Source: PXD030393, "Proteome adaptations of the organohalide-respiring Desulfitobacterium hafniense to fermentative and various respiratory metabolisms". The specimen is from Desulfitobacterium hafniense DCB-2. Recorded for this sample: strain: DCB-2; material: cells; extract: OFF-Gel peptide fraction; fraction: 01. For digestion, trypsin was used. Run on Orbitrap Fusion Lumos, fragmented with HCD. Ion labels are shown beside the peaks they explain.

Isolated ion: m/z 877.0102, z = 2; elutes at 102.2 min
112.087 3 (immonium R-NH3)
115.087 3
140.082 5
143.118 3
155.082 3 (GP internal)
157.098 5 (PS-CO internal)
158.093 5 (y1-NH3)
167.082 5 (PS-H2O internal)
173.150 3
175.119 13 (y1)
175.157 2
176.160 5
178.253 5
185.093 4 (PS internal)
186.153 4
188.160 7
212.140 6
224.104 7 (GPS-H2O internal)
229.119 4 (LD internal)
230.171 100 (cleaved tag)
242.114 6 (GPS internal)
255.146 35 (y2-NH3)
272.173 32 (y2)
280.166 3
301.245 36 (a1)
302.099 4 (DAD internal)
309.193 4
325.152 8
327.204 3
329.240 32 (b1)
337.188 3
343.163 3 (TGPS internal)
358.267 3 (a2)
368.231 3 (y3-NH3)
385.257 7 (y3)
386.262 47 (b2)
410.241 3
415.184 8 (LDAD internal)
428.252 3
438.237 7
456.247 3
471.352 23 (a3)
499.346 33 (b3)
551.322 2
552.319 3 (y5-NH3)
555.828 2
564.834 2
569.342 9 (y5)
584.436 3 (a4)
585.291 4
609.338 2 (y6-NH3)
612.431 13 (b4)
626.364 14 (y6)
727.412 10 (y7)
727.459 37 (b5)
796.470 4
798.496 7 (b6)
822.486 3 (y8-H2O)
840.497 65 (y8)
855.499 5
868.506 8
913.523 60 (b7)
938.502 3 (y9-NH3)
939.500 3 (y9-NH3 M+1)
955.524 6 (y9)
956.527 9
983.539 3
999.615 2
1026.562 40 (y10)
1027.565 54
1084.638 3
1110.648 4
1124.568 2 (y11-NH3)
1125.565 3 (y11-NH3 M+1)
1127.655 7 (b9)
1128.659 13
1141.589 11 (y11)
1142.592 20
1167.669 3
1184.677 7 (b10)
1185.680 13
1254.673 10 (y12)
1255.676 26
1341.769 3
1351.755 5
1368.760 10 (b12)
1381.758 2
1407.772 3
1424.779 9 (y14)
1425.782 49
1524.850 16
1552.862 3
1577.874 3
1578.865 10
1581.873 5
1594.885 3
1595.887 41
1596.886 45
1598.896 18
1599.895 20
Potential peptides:
1. (+229.16)-VGILDADITGPSIPR - 99%
Calculated monoisotopic mass: 1751.9984 Da
Error: +4.2 ppm
Matched intensity: 61%
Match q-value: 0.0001
Source protein: Iron-sulfur cluster carrier protein (Dhaf_3049, B8G011)
Location: 68-82
Protein's organism: Desulfitobacterium hafniense
Order taken from the database: P11-S12